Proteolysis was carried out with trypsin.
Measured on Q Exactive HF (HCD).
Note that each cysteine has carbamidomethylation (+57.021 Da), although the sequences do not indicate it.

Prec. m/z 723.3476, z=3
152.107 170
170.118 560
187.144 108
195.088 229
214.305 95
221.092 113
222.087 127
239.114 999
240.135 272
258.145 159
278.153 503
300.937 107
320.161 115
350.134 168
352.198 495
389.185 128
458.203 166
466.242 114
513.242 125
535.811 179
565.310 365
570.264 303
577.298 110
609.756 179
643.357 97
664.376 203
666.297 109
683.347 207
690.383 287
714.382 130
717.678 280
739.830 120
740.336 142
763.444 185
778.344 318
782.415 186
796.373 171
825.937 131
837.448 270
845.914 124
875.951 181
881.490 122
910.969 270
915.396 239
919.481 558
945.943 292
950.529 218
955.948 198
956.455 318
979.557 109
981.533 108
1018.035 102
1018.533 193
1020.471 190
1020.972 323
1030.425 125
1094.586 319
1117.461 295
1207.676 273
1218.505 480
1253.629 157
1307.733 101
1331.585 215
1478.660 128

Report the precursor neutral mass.
2167.021 Da = 3 × (m/z − 1.00728).

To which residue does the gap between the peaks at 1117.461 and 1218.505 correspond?
Gap: 101.044 | Match: threonine (T) | Residue mass: 101.048

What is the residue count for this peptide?
19 residues.

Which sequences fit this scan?
KEGYVLFITSDHGNAEEMK (almost certain)

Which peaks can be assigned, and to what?
240.135 b2-H2O | 258.145 b2 | 278.153 y2 | 320.161 int. GYV | 350.134 int. EGY | 389.185 y3-H2O | 458.203 y8(2+) | 577.298 b5 | 609.756 y11(2+) | 666.297 y12(2+) | 690.383 b6 | 717.678 precursor-NH3(3+) | 739.830 y13(2+) | 740.336 y13(2+) M+1 | 778.344 y7 | 796.373 y14(2+) | 837.448 b7 | 845.914 y15(2+) | 915.396 y8 | 945.943 b17(2+) | 950.529 b8 | 955.948 y17(2+) | 956.455 y17(2+) M+1 | 1020.471 y18(2+) | 1020.972 y18(2+) M+1 | 1030.425 y9 | 1117.461 y10 | 1218.505 y11 | 1253.629 b11 | 1331.585 y12 | 1478.660 y13